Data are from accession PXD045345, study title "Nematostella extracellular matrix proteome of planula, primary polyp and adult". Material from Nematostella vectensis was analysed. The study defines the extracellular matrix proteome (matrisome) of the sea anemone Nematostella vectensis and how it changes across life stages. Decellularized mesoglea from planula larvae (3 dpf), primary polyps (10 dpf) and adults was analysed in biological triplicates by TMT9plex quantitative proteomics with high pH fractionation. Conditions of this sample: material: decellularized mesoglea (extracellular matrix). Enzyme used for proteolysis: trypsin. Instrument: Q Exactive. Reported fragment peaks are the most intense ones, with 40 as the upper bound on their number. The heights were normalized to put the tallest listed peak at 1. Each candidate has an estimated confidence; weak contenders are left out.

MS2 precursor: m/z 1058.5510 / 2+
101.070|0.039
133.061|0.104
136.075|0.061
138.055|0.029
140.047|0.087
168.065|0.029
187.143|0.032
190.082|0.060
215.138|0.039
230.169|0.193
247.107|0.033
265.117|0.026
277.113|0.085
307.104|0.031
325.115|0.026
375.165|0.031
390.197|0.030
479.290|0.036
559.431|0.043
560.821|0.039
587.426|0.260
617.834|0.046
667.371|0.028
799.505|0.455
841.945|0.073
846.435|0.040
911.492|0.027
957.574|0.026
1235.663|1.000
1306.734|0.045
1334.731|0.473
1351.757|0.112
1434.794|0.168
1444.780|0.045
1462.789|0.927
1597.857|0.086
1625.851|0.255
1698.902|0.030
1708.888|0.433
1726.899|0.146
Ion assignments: 133.061 y1 +N, 190.082 y2 +G, 277.113 y3 +S, 390.197 y4 +L, 587.426 b1 +[TMT6plex]-K[TMT6plex], 799.505 b3 +PD, 957.574 b5 +GT, 1235.663 b7 +YD, 1334.731 b8 +V, 1462.789 b9 +Q, 1625.851 b10 +Y, 1726.899 b11 +T, 1444.780 b9-H2O, 1708.888 b11-H2O, 911.492 b12-H2O++, 559.431 a1, 1306.734 a8, 1434.794 a9, 1597.857 a10, 1698.902 a11, 187.143 int(TL-CO), 215.138 int(TL), 247.107 int(TY-H2O), 265.117 int(TY), 101.070 imm. Q, 136.075 imm. Y, 230.169 intact tag
Best match: [TMT6plex]-K[TMT6plex]PDGTYDVQYTLSGN
P(correct): 0.99
Modifications: a TMT 6/10/11-plex tag on the N-terminus and a TMT 6/10/11-plex tag on K1
Monoisotopic mass: 2115.0890 Da
Share of listed intensity explained: 89%
Backbone bonds with an ion: 11 of 14
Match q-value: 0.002
Source protein: MAM and LDL-receptor class A domain-containing protein (NEMVEDRAFT_v1g239043, A7RL31)
Position in protein: 3347-3361
Observed mass: 2115.087 Da